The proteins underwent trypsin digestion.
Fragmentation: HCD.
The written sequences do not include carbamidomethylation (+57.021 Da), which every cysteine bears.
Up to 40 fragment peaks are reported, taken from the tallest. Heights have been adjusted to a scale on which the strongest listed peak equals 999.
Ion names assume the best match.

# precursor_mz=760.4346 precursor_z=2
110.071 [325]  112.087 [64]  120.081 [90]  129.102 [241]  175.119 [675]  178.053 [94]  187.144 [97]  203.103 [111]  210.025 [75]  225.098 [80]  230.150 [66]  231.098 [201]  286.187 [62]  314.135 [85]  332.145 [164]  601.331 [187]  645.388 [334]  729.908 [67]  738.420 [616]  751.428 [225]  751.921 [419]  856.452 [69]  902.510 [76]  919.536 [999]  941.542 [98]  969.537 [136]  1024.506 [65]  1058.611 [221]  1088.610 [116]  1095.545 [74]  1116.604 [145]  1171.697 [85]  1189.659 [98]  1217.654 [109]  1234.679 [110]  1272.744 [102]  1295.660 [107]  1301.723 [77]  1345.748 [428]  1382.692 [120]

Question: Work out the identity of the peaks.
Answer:
175.12  y1 +R
919.54  y8
645.39  y11++ +TIR
231.10  b2 +TE
332.15  b3 +T
601.33  b5 +IR
856.45  b8 +PAS
969.54  b9 +I
1116.60  b10 +F
1217.65  b11 +T
1345.75  b12 +K
286.19  y2-NH3
902.51  y8-NH3
1058.61  y9-NH3
1171.70  y10-NH3
1272.74  y11-NH3
314.14  b3-H2O
203.10  a2
941.54  a9
1088.61  a10
1189.66  a11
751.43  parent-H2O++
751.92  parent-NH3++
230.15  int(TK)
112.09  immonium R-NH3
120.08  immonium F

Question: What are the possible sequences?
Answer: TETIRPASIFTKR
Conf.: 99%

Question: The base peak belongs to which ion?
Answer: m/z 919.536 is due to y8, that is, the last 8 residues (PASIFTKR), charge 1+.

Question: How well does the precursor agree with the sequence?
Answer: Calculated m/z 760.4332 implies an error of +1.9 ppm.

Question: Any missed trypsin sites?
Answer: Cleavage did not occur after K12; the total is 1.

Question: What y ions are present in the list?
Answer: y1, y8 and y11.